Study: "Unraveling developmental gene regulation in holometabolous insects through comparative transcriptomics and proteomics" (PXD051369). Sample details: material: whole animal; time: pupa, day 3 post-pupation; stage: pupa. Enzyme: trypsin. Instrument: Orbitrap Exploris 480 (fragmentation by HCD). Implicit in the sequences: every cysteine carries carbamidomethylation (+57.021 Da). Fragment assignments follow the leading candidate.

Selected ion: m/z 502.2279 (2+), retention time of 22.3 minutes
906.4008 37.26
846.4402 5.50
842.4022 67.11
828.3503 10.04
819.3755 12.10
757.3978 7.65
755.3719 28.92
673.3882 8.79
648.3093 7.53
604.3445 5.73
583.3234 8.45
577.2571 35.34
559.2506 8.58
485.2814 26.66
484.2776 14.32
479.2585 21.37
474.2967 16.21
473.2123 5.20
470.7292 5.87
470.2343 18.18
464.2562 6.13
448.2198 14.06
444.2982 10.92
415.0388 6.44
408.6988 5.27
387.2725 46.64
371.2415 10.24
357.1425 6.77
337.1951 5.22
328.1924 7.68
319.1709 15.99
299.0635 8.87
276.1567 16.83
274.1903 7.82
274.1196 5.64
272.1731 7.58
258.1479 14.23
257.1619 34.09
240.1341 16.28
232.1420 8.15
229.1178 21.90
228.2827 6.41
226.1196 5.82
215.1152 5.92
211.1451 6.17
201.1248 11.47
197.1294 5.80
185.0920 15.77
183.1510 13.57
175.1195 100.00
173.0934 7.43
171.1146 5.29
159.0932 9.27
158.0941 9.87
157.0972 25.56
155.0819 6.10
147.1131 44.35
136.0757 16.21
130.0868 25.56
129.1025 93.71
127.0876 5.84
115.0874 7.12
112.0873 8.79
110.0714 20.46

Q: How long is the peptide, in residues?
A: The peptide has 9 residues.

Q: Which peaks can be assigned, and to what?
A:
175.1195  y1
274.1903  y2
371.2415  y3
819.3755  y7
906.4008  y8
185.0920  b2
357.1425  b4
158.0941  y1-NH3
257.1619  y2-NH3
583.3234  y5-CH4SO
755.3719  y7-CH4SO
842.4022  y8-CH4SO
157.0972  a2
470.2343  prec-CH4SO^2
112.0873  R-NH3 immonium

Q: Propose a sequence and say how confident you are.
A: PSGDEM(+15.99)PVR, probability 0.99

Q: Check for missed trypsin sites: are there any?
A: No missed sites.